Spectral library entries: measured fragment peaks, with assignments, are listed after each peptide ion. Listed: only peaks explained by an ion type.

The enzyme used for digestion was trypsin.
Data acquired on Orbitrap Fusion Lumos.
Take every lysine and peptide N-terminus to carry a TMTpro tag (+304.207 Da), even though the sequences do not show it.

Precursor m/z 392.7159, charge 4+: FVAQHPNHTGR
BEGIN PEAKS
110.071 = 5019 "immonium H"
120.081 = 2141 "immonium F"
232.140 = 774 "y2"
235.119 = 452 "int(HP)"
235.628 = 479 "y4 2+"
305.215 = 3357 "whole tag"
332.662 = 945 "y6-NH3 2+"
333.188 = 1745 "y3"
337.162 = 787 "int(AQH)"
341.175 = 1842 "y6 2+"
400.699 = 1144 "y7-H2O 2+"
409.705 = 1455 "y7 2+"
424.288 = 3610 "a1"
452.284 = 9481 "b1"
465.220 = 737 "y8-NH3 2+"
470.247 = 1437 "y4"
509.252 = 514 "y9 2+"
523.357 = 438 "a2"
549.806 = 209 "b7 2+"
551.352 = 3188 "b2"
567.263 = 663 "y5-NH3"
584.292 = 1798 "y5"
594.393 = 222 "a3"
622.388 = 1263 "b3"
663.333 = 789 "y6-H2O"
664.316 = 1440 "y6-NH3"
681.343 = 9999 "y6"
722.457 = 151 "a4"
750.448 = 856 "b4"
801.382 = 220 "y7-NH3"
818.401 = 1100 "y7"
END PEAKS
P(correct): 0.99

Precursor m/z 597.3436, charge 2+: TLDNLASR
BEGIN PEAKS
175.118 = 1779 "y1"
245.124 = 631 "y2-NH3"
305.214 = 687 "whole tag"
316.161 = 607 "y3-NH3"
333.188 = 511 "y3"
343.162 = 213 "int(LDN)"
378.265 = 275 "a1"
406.261 = 758 "b1"
446.271 = 426 "y4"
519.344 = 1021 "b2"
543.287 = 723 "y5-NH3"
560.314 = 9999 "y5"
588.338 = 1636 "prec-H2O 2+"
634.373 = 3292 "b3"
658.316 = 237 "y6-NH3"
675.342 = 437 "y6"
748.414 = 3914 "b4"
788.426 = 808 "y7"
833.505 = 504 "a5"
861.497 = 1466 "b5"
932.536 = 758 "b6"
END PEAKS
P(correct): 0.99

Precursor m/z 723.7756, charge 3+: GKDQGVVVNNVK
BEGIN PEAKS
305.214 = 1155 "whole tag"
328.160 = 545 "int(VNN)"
451.319 = 6599 "y1"
455.285 = 4826 "b3 2+"
519.314 = 1190 "b4 2+"
547.825 = 4277 "b5 2+"
550.387 = 2677 "y2"
597.359 = 9999 "b6 2+"
646.893 = 8633 "b7 2+"
664.430 = 2575 "y3"
696.427 = 3809 "b8 2+"
718.100 = 3912 "prec-NH3 3+"
753.447 = 2855 "b9 2+"
761.447 = 823 "y4-NH3"
778.472 = 4640 "y4"
810.470 = 2954 "b10 2+"
860.004 = 1440 "b11 2+"
877.540 = 3838 "y5"
909.566 = 915 "b3"
976.609 = 2103 "y6"
1132.700 = 670 "y8"
1165.718 = 520 "a6"
1193.712 = 1395 "b6"
1243.737 = 563 "y9-NH3"
1260.759 = 743 "y9"
1292.777 = 939 "b7"
1391.852 = 749 "b8"
END PEAKS
P(correct): 0.99

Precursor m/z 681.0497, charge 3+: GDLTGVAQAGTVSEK
BEGIN PEAKS
200.103 = 1286 "int(AQ)"
305.215 = 690 "whole tag"
451.320 = 4265 "y1"
453.761 = 602 "y6-H2O 2+"
477.261 = 1236 "b2"
580.362 = 3589 "y2"
590.347 = 1308 "b3"
663.403 = 667 "a4"
667.394 = 8954 "y3"
691.395 = 1716 "b4"
748.415 = 9999 "b5"
766.463 = 1488 "y4"
819.488 = 614 "a6"
847.484 = 5571 "b6"
867.505 = 763 "y5"
906.524 = 961 "y6-H2O"
918.520 = 4008 "b7"
924.532 = 1700 "y6"
977.557 = 970 "y7-H2O"
995.572 = 997 "y7"
1046.578 = 958 "b8"
1257.676 = 675 "b11-H2O"
END PEAKS
P(correct): 0.99

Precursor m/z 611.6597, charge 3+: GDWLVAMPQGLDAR
BEGIN PEAKS
159.092 = 272 "immonium W"
175.119 = 560 "y1"
198.124 = 240 "int(PQ-CO)"
226.118 = 743 "int(PQ)"
229.130 = 175 "y2-NH3"
246.156 = 4050 "y2"
283.140 = 296 "int(PQG)"
378.703 = 1205 "y7 2+"
474.266 = 154 "y4"
477.262 = 3454 "b2"
511.250 = 648 "int(PQGLD)"
514.263 = 210 "y5-NH3"
531.288 = 1554 "y5"
635.346 = 810 "a3"
642.320 = 358 "y6-NH3"
659.346 = 929 "y6"
663.342 = 8568 "b3"
738.387 = 270 "y7-H2O"
739.377 = 430 "y7-NH3"
748.432 = 1060 "a4"
756.399 = 8935 "y7"
776.425 = 9999 "b4"
847.501 = 154 "a5"
875.493 = 1809 "b5"
887.438 = 1196 "y8"
946.529 = 1157 "b6"
958.477 = 1963 "y9"
1057.544 = 643 "y10"
END PEAKS
P(correct): 0.99

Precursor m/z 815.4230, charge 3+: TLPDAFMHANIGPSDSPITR
BEGIN PEAKS
110.071 = 6795 "immonium H"
175.119 = 2063 "y1"
209.103 = 1759 "int(HA)"
284.124 = 2680 "int(PDA)"
305.214 = 1811 "whole tag"
406.262 = 2296 "b1"
519.346 = 4104 "b2"
573.335 = 7324 "y5"
609.319 = 4631 "b8 2+"
644.836 = 2075 "b9 2+"
682.848 = 1825 "y13 2+"
688.363 = 1817 "y6"
701.859 = 3300 "b10 2+"
731.425 = 3898 "b4"
802.461 = 5763 "b5"
872.446 = 3759 "y8"
929.468 = 9999 "y9"
949.526 = 7063 "b6"
1042.557 = 3612 "y10"
1080.569 = 9062 "b7"
1156.595 = 3887 "y11"
1227.635 = 4956 "y12"
1364.697 = 1765 "y13"
END PEAKS
P(correct): 0.99